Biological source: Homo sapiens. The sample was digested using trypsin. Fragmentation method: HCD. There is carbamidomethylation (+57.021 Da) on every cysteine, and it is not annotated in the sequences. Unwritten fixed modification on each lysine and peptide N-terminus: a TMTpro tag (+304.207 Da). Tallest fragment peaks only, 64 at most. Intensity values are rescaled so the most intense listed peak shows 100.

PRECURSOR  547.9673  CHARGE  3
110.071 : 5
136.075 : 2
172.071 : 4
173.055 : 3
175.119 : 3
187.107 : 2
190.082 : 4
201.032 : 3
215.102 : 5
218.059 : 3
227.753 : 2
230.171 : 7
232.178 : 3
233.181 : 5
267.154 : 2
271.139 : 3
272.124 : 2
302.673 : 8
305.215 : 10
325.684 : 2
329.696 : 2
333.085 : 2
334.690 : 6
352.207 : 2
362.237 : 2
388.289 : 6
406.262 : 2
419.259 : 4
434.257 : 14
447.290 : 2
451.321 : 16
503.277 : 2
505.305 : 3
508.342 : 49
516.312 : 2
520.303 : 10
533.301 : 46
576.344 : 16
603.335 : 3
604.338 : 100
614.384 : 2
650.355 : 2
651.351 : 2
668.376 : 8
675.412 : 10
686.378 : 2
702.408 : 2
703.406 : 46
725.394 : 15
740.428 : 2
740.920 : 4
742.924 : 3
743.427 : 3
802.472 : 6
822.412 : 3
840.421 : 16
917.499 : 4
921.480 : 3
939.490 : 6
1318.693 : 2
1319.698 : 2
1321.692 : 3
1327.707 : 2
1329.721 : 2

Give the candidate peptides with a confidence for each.
GGNAVVDGCGK
Chance of being right: 99%

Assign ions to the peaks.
{"451.32": "y1+", "508.34": "y2+", "668.38": "y3+", "334.69": "y3++", "725.39": "y4+", "840.42": "y5+", "939.49": "y6+", "362.24": "b1+", "419.26": "b2+", "533.30": "b3+", "604.34": "b4+", "703.41": "b5+", "802.47": "b6+", "917.50": "b7+", "651.35": "y3-NH3+", "822.41": "y5-H2O+", "921.48": "y6-H2O+", "686.38": "b5-NH3+", "505.31": "a3+", "576.34": "a4+", "675.41": "a5+", "172.07": "internal GN", "173.06": "internal DG", "187.11": "internal VD-CO", "215.10": "internal VD", "218.06": "internal GC", "272.12": "internal VDG", "333.09": "internal DGC", "305.22": "whole tag"}

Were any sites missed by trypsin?
None were missed.

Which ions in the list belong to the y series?
y1, y2, y3, y4, y5 and y6.